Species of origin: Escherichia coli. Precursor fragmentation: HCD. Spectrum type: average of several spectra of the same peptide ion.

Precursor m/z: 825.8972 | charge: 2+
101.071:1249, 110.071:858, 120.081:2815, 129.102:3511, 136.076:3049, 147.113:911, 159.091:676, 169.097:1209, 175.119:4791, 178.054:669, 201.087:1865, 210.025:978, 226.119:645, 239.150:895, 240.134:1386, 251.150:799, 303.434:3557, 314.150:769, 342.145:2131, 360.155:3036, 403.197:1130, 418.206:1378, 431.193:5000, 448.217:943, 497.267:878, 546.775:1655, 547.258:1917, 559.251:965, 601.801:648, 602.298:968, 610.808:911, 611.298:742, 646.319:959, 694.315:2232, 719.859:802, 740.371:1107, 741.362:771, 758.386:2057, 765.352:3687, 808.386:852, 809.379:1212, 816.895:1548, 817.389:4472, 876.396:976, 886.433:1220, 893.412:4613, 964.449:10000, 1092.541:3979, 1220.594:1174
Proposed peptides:
* Q[-17.0265]TFAQKAQAFEQDR, almost certain
PTMs: cyclisation to pyroglutamate on Q1 | Calculated monoisotopic mass: 1649.7798 Da | Explained intensity: 70% | Backbone bonds with an ion: 10 of 13 | Residues whose order the peaks leave open: Q1-T2, F10-E11, Q12-D13
Fragment ions: 175.119 -> y1 | 418.206 -> y3 | 694.315 -> y5 | 765.352 -> y6 | 893.412 -> y7 | 964.449 -> y8 | 1092.541 -> y9 | 546.775 -> y9++ | 1220.594 -> y10 | 610.808 -> y10++ | 646.319 -> y11++ | 719.859 -> y12++ | 360.155 -> b3 | 431.193 -> b4 | 559.251 -> b5 | 758.386 -> b7 | 886.433 -> b8 | 601.801 -> y10-H2O++ | 602.298 -> y10-NH3++ | 342.145 -> b3-H2O | 740.371 -> b7-H2O | 741.362 -> b7-NH3 | 403.197 -> a4 | 816.895 -> precursor-H2O++ | 817.389 -> precursor-NH3++ | 448.217 -> int. TFAQ | 101.071 -> imm Q | 120.081 -> imm F